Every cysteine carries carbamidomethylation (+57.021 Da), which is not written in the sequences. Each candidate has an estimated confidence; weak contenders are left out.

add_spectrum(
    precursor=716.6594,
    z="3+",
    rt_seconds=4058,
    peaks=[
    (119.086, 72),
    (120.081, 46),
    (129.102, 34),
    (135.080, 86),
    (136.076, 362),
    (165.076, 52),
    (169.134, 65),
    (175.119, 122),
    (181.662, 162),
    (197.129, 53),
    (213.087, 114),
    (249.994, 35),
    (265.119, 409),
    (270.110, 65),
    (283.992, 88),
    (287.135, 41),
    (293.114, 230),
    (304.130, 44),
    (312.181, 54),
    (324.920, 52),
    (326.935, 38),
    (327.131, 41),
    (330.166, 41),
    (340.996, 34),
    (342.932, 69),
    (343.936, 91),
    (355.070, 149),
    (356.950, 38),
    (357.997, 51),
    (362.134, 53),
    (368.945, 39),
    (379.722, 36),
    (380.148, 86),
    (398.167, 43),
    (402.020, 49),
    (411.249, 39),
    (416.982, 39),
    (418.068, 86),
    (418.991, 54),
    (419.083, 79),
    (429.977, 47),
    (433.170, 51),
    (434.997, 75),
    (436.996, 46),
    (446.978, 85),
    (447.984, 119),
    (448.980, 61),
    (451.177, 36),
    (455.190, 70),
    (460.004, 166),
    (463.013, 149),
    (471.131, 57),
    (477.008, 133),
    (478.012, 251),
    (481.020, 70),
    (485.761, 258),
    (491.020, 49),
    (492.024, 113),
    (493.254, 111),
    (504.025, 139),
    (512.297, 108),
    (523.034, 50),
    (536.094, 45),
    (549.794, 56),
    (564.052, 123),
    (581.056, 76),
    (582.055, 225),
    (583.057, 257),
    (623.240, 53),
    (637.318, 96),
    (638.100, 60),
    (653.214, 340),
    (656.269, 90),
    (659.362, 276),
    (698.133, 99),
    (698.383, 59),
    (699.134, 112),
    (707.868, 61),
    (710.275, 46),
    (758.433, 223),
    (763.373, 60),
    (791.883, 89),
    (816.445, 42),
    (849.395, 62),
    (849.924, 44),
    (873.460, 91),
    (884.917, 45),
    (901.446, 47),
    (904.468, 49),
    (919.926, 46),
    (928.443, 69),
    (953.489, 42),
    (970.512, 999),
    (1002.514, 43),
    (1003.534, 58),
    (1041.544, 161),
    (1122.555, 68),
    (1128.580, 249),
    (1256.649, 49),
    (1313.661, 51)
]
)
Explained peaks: immonium F at 120.081, immonium Y at 136.076, y(1) at 175.119, internal-PD at 213.087, a(2) at 265.119, internal-DGP at 270.110, internal-QSA at 287.135, b(2) at 293.114, y(2) at 312.181, internal-GPDG at 327.131, b(3)-H2O at 362.134, y(6)^2 at 379.722, b(3) at 380.148, internal-PDGQ at 398.167, y(3) at 411.249, b(4)-H2O at 433.170, b(4) at 451.177, y(8)^2 at 485.761, y(4) at 512.297, b(6) at 623.240, y(5) at 659.362, y(6) at 758.433, y(14)^2 at 763.373, y(15)^2 at 791.883, y(16)^2 at 849.395, y(7) at 873.460, y(17)^2 at 884.917, y(18)-NH3^2 at 919.926, y(18)^2 at 928.443, y(8)-NH3 at 953.489, y(8) at 970.512, y(9) at 1041.544, y(10) at 1128.580, y(11) at 1256.649, y(12) at 1313.661
Peptide call: YESADGPDGQSAPDVFTVHR, probability 99%
Modifications: none
Theoretical neutral mass: 2146.9556 Da
Error: +0.4 ppm
Backbone bonds with an ion: 17 of 19
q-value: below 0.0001
Protein match: Ribonuclease E (rne, P71905)
Residues: 595-614
Organism: Mycobacterium tuberculosis
Observed mass: 2146.956 Da

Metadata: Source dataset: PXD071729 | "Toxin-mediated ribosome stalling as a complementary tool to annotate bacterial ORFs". Species: Mycobacterium tuberculosis H37Rv. Enzyme: trypsin. The instrument was Orbitrap Eclipse.